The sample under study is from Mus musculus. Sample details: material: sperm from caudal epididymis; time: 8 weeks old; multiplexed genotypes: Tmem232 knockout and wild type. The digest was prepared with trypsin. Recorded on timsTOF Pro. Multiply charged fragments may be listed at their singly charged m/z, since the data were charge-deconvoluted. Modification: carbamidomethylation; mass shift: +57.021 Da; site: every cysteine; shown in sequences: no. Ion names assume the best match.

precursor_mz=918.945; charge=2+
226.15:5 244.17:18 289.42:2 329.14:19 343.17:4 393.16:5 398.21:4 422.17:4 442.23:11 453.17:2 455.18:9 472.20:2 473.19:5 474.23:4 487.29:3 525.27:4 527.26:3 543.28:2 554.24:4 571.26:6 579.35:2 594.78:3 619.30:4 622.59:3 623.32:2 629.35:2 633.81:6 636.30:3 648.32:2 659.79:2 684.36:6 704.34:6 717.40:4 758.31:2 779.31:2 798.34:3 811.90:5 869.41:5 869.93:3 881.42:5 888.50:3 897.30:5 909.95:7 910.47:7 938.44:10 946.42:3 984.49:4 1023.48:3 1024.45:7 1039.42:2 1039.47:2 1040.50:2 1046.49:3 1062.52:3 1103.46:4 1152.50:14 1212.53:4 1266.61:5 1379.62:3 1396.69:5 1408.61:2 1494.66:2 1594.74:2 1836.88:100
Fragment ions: y2 +PK at 244.17 | y4 +KD at 487.29 | y7 +YQC at 938.44 | y8 +T at 1039.47 | y10 +IN at 1266.61 | y10++ at 633.81 | y13++ +NLE at 811.90 | y14++ +D at 869.41 | b3 +VDN at 329.14 | b4 +L at 442.23 | b5 +E at 571.26 | b6 +I at 684.36 | b9 +NTY at 1062.52 | y2-H2O at 226.15 | b5-NH3 at 554.24 | b8-H2O at 881.42 | parent-H2O++ at 909.95 | parent at 1836.88 | internal-DNLE at 472.20
Leading candidate: VDNLEINTYQCKDPK
Est. probability: 99%
Modified residues: only the fixed ones; Theoretical neutral mass: 1835.8724 Da; Matched intensity: 57%; Bond coverage: 11 of 14; Source protein: Glyceraldehyde-3-phosphate dehydrogenase, testis-specific (Gapdhs, Q64467); Residues: 172-186; Protein's organism: Mus musculus; Observed mass: 1835.875 Da; Termini: one end was not made by the enzyme; Order taken from the database: Q10-C11, K12-D13, P14-K15